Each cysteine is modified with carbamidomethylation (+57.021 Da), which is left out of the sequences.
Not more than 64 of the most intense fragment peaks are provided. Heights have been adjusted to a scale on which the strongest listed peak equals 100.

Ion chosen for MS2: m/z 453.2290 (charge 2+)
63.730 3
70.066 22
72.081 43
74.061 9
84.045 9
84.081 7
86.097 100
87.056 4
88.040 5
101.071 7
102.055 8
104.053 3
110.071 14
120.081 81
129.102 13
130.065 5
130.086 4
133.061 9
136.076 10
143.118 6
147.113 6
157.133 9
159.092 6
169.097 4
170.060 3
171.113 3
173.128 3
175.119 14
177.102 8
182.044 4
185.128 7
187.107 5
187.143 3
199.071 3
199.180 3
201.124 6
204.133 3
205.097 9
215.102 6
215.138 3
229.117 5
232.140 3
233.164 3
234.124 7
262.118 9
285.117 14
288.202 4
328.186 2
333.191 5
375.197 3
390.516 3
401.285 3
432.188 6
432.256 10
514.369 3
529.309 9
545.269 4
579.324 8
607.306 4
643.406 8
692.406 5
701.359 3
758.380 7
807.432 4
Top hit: FGGVIFHE
Certainty: moderate, 80%
Labelled peaks:
63.730 3 ?
70.066 22 ?
72.081 43 imm V
74.061 9 ?
84.045 9 imm E-H2O
84.081 7 ?
86.097 100 imm L/I
87.056 4 ?
88.040 5 ?
101.071 7 ?
102.055 8 imm E
104.053 3 ?
110.071 14 imm H
120.081 81 imm F
129.102 13 ?
130.065 5 ?
130.086 4 ?
133.061 9 ?
136.076 10 ?
143.118 6 ?
147.113 6 ?
157.133 9 ?
159.092 6 ?
169.097 4 ?
170.060 3 ?
171.113 3 ?
173.128 3 ?
175.119 14 ?
177.102 8 a2
182.044 4 ?
185.128 7 ?
187.107 5 ?
187.143 3 ?
199.071 3 ?
199.180 3 ?
201.124 6 ?
204.133 3 ?
205.097 9 b2
215.102 6 ?
215.138 3 ?
229.117 5 ?
232.140 3 ?
233.164 3 ?
234.124 7 a3
262.118 9 b3
285.117 14 y2
288.202 4 ?
328.186 2 ?
333.191 5 ?
375.197 3 ?
390.516 3 ?
401.285 3 ?
432.188 6 y3
432.256 10 ?
514.369 3 ?
529.309 9 ?
545.269 4 y4
579.324 8 ?
607.306 4 ?
643.406 8 ?
692.406 5 ?
701.359 3 y6
758.380 7 y7
807.432 4 ?

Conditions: Sample details: organism: Synechococcus; treatment: cyanophage infection. Protease used: trypsin. Tandem mass spectra were obtained on Q Exactive by means of HCD fragmentation.